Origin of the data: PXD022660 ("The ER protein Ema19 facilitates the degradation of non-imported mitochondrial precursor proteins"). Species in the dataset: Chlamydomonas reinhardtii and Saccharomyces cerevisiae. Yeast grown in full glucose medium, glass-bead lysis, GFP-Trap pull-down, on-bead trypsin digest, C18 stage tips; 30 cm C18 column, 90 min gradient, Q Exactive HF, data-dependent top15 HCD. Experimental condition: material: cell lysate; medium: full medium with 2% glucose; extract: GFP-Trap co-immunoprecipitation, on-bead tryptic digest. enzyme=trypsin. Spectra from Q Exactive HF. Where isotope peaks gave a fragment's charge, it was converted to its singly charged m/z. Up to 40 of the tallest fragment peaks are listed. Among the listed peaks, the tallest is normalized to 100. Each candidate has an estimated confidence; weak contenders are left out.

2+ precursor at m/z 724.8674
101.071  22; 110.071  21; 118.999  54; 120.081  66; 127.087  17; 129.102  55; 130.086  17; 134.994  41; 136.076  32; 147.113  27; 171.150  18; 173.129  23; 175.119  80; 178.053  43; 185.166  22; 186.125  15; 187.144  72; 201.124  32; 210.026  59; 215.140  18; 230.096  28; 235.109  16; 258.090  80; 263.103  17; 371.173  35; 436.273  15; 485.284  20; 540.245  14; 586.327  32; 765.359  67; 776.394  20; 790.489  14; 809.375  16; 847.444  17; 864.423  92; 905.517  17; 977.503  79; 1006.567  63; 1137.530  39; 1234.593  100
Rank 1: TIPC(cam)IVSC(cam)LTER (prob. 99%)
Modified residues: carbamidomethylation on C4 and carbamidomethylation on C8; Elemental formula: C60H105N17O20S2; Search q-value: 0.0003; Source protein: Cytoplasmic export protein 1 (CEX1, Q12453); Residues: 407-418; Species: Saccharomyces cerevisiae
Peak assignments: 175.119 (y1), 765.359 (y6), 864.423 (y7), 977.503 (y8), 1137.530 (y9), 1234.593 (y10), 215.140 (b2), 187.144 (a2), 371.173 (internal IPC(cam))